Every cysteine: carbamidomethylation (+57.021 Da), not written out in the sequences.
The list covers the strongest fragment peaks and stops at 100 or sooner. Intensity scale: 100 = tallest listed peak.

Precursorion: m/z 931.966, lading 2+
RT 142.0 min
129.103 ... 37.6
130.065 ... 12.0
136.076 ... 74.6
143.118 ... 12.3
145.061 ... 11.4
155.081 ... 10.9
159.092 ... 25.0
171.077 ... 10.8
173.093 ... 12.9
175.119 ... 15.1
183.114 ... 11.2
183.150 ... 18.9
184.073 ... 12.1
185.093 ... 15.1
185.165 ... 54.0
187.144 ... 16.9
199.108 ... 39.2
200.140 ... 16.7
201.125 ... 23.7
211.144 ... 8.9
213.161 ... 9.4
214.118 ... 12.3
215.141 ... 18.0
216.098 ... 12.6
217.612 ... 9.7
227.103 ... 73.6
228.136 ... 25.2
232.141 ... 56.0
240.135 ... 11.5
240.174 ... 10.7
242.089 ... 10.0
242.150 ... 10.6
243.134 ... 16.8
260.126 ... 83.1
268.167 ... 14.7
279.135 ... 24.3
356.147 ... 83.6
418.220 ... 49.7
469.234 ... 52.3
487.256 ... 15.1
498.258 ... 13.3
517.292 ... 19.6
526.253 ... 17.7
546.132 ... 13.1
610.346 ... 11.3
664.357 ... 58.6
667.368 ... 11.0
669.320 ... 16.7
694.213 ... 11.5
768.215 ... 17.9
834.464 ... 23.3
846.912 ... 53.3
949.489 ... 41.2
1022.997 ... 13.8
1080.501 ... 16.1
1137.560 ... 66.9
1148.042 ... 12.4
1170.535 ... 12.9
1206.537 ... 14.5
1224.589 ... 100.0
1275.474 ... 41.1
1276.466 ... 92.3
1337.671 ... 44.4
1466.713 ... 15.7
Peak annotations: y1 +R at 175.119, y2 +G at 232.141, y3 +W at 418.220, y4 +V at 517.292, y5 +F at 664.357, y7 +GI at 834.464, y8 +D at 949.489, y10 +GM at 1137.560, y11 +S at 1224.589, y12 +L at 1337.671, y13 +E at 1466.713, y15(2+) +PE at 846.912, b3 +GLP at 268.167, b5 +EE at 526.253, a2 at 143.118, a3 at 240.174, a5 at 498.258, internal PEE at 356.147, internal LPEE at 469.234, Imm-W at 159.092
Peptide: GLPEELSGMDGIFVWGR
Est. probability: 0.99
Competing matches: nothing close
Mods: none
Chemical formula: C84H127N21O25S
Monoisotopic mass: 1861.9033 Da
Source protein: Peptidase metallopeptidase domain-containing protein (NEMVEDRAFT_v1g83189, A7RJ22)
Residues: 352-368
Species: Nematostella vectensis
Peptide ends: one end was not made by the enzyme
Order not fixed by the main ion series: G1-L2, G8-M9, G11-I12

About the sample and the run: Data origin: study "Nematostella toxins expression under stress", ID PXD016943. Sample: Nematostella vectensis. The sample: material: whole polyps (3 females pooled); strain: North Carolina population; treatment: control (20 °C, normal conditions). Digestion of the proteins employed trypsin. Data were collected with HCD fragmentation on Q Exactive.